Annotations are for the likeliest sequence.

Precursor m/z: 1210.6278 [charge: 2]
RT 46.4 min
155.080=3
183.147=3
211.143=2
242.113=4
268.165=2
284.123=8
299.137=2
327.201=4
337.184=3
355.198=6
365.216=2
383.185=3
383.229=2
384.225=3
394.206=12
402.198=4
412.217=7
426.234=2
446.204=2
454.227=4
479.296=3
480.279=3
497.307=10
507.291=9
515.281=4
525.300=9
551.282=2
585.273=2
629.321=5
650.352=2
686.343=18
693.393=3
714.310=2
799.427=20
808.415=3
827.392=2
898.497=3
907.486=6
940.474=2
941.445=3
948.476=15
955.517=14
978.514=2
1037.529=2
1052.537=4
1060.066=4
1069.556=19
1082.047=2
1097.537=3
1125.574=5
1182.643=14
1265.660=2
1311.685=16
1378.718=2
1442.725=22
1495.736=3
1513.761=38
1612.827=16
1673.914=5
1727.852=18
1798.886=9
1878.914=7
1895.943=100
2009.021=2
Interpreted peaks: 155.080 -> internal GP; 183.147 -> internal PL-CO; 211.143 -> internal PL; 242.113 -> internal SGP; 268.165 -> internal GPL; 284.123 -> internal PAD; 327.201 -> internal GVLG; 355.198 -> internal LSGP; 365.216 -> internal GPLP; 384.225 -> a(5); 394.206 -> b(5)-H2O; 402.198 -> y(4); 412.217 -> b(5); 454.227 -> internal PADVA; 497.307 -> a(6); 507.291 -> b(6)-H2O; 515.281 -> y(5); 525.300 -> b(6); 629.321 -> y(6); 686.343 -> y(7); 693.393 -> b(8); 799.427 -> y(8); 808.415 -> b(9); 898.497 -> y(9); 907.486 -> b(10); 948.476 -> y(19)++; 955.517 -> y(10); 978.514 -> b(11); 1052.537 -> y(11)-NH3; 1069.556 -> y(11); 1082.047 -> y(22)++; 1125.574 -> y(23)++; 1182.643 -> y(12); 1311.685 -> y(13); 1442.725 -> y(14); 1495.736 -> y(15)-H2O; 1513.761 -> y(15); 1612.827 -> y(16); 1727.852 -> y(17); 1798.886 -> y(18); 1878.914 -> y(19)-NH3; 1895.943 -> y(19); 2009.021 -> y(20)
Leading candidate: GLSGPLPADVAMELNGVLGNLN(-nh3)GTK (prob. 70%); alternatively something else (prob. 30%)
Precursor neutral mass: 2419.241 Da

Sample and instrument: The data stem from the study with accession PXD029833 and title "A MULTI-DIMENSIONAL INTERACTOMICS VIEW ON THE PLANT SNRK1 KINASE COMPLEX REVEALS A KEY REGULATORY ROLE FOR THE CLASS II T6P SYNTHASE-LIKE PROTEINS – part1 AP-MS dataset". The sample originates from Arabidopsis thaliana. The enzyme used for digestion was trypsin.